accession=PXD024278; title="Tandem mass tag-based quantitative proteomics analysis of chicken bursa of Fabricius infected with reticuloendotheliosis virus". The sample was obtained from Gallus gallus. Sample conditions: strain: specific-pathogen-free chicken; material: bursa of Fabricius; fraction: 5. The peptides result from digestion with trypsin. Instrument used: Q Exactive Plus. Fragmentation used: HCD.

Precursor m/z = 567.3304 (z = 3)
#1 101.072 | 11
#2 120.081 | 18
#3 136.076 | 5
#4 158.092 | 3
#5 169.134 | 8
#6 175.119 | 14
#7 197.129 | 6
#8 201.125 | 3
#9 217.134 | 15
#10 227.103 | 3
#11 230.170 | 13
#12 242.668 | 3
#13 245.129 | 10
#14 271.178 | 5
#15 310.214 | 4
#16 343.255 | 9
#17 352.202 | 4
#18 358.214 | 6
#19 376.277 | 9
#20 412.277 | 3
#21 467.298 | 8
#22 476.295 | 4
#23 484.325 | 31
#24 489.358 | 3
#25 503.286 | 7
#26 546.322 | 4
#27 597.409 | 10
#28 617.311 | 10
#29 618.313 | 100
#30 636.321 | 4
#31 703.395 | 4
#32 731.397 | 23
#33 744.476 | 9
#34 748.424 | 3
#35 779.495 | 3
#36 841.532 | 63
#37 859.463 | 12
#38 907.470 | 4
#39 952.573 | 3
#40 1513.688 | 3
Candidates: {"(+229.16)-LC(+57.02)DIQPFLPVLR": 0.99}
PTMs: a TMT 6/10/11-plex tag on the N-terminus and carbamidomethylation on C2
Calculated mass: 1698.9694 Da
Precursor error: -0.0 ppm
Matched intensity: 84%
Cleavages seen: 9 of 11
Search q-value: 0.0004
Measured neutral mass: 1698.969 Da
Peak identities:
| m/z | ion |
|---|---|
| 101.072 | imm. Q |
| 120.081 | imm. F |
| 158.092 | y(1)-17 |
| 169.134 | int(PV-28) |
| 175.119 | y(1) |
| 197.129 | int(PV) |
| 217.134 | int(PF-28) |
| 230.170 | tag ion |
| 242.668 | y(4)(2+) |
| 245.129 | int(PF) |
| 271.178 | y(2)-17 |
| 310.214 | int(LPV) |
| 343.255 | b(1) |
| 358.214 | int(PFL) |
| 467.298 | y(4)-17 |
| 484.325 | y(4) |
| 503.286 | b(2) |
| 597.409 | y(5) |
| 618.313 | b(3) |
| 731.397 | b(4) |
| 744.476 | y(6) |
| 841.532 | y(7) |
| 859.463 | b(5) |